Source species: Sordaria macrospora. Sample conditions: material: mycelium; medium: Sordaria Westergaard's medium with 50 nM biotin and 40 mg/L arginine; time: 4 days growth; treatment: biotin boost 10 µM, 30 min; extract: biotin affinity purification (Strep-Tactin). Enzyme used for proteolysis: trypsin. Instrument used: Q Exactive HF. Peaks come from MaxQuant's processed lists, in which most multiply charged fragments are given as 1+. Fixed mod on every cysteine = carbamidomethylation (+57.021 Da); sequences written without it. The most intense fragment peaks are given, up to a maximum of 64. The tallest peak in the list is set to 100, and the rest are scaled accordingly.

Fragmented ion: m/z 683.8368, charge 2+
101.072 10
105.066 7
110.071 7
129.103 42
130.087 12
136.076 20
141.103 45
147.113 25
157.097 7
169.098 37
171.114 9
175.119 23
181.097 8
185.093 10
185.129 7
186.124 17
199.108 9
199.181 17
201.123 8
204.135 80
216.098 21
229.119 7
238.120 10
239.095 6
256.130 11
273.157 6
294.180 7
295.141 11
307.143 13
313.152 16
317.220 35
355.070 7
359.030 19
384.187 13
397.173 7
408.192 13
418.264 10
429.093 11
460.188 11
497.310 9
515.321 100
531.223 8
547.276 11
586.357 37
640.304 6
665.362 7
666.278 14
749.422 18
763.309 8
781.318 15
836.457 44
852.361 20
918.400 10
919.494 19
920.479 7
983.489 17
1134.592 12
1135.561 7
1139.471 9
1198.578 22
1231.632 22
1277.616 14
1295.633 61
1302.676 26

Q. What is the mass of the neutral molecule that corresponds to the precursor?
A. Result 1365.659 Da; calc: (m/z − 1.00728) × 2.

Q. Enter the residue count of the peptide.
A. Residues: 13.

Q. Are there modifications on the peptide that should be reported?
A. Yes, the peptide bears oxidation on M5.

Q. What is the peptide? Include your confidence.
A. APSQM[+15.9949]SYAPTLGK - 99%

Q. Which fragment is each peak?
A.
Imm-Q	101.072
y1-H2O	129.103
y1-NH3	130.087
Imm-Y	136.076
a2	141.103
y1	147.113
int. PS-CO	157.097
b2	169.098
int. LG	171.114
int. PT-H2O	181.097
int. PS	185.093
y2-H2O	186.124
int. PT	199.108
y2	204.135
int. SQ	216.098
b3-H2O	238.120
b3	256.130
int. PSQ-H2O	295.141
int. PSQ	313.152
y3	317.220
b4	384.187
y4	418.264
int. PSQM[+15.9949]	460.188
y5-H2O	497.310
y5	515.321
b5	531.223
y10-H2O++	547.276
y6	586.357
y7	749.422
b7-H2O	763.309
b7	781.318
y8	836.457
b8	852.361
y9-CH4SO	919.494
y9	983.489
y11	1198.578
y12-CH4SO	1231.632
y12-H2O	1277.616
y12	1295.633

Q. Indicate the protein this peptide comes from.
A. Translation initiation factor eIF2B subunit beta (SMACR_05527, A0A8S8ZTR9), residues 2 to 14.

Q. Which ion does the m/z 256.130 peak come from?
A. The peak at m/z 256.130 is b3: the first 3 residues (APS), charge 1+.

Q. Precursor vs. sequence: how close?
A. Compared with the calculated m/z (683.8372), the error amounts to -0.6 ppm.